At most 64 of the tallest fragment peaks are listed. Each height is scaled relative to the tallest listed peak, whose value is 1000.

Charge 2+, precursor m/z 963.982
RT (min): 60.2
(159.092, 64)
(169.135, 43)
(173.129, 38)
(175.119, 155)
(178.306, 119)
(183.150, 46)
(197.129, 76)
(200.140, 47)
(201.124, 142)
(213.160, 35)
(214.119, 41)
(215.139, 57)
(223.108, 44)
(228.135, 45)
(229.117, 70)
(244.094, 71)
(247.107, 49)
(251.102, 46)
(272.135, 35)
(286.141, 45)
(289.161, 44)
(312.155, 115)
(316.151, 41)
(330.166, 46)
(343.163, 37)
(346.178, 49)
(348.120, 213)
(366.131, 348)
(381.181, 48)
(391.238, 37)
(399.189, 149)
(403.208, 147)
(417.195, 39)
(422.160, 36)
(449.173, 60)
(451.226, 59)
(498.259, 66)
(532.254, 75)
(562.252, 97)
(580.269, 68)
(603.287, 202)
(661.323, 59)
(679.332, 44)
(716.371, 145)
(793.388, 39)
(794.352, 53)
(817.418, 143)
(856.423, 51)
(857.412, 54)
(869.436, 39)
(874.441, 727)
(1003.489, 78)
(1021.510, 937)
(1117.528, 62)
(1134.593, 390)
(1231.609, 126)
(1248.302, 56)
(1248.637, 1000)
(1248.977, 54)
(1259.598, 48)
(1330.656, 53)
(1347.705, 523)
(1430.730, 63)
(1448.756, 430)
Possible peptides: {"YSDLTVNLFGTLAENNR": "99%"}
PTMs: none; Monoisotopic mass: 1925.9483 Da; Bonds covered: 15 of 16; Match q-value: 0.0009; Residues the ladder does not order: Y1-S2
Explained peaks:
- y1, 175.119
- y2, 289.161
- y3, 403.208
- y4, 532.254
- y5, 603.287
- y6, 716.371
- y7, 817.418
- y8, 874.441
- y9, 1021.510
- y10, 1134.593
- y11, 1248.637
- y12, 1347.705
- y13, 1448.756
- b2, 251.102
- b3, 366.131
- b5, 580.269
- b6, 679.332
- y2-NH3, 272.135
- y8-H2O, 856.423
- y8-NH3, 857.412
- y9-H2O, 1003.489
- y11-NH3, 1231.609
- y13-H2O, 1430.730
- b3-H2O, 348.120
- b5-H2O, 562.252
- b6-H2O, 661.323
- a2, 223.108
- internal-TV-CO, 173.129
- internal-LT-H2O, 197.129
- internal-NL-CO, 200.140
- internal-TV, 201.124
- internal-VN, 214.119
- internal-LT, 215.139
- internal-NL, 228.135
- internal-DL, 229.117
- internal-EN, 244.094
- internal-DLT-H2O, 312.155
- internal-SDL, 316.151
- internal-DLT, 330.166

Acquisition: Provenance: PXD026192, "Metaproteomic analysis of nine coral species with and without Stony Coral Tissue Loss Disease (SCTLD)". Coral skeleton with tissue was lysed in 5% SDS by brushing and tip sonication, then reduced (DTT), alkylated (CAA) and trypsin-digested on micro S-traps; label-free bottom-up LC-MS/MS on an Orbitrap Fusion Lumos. Recorded for this sample: organism: Pseudodiploria strigosa; material: coral nubbin (tissue with skeleton). The sample was digested using trypsin. The experiment used Orbitrap Fusion Lumos as its mass spectrometer.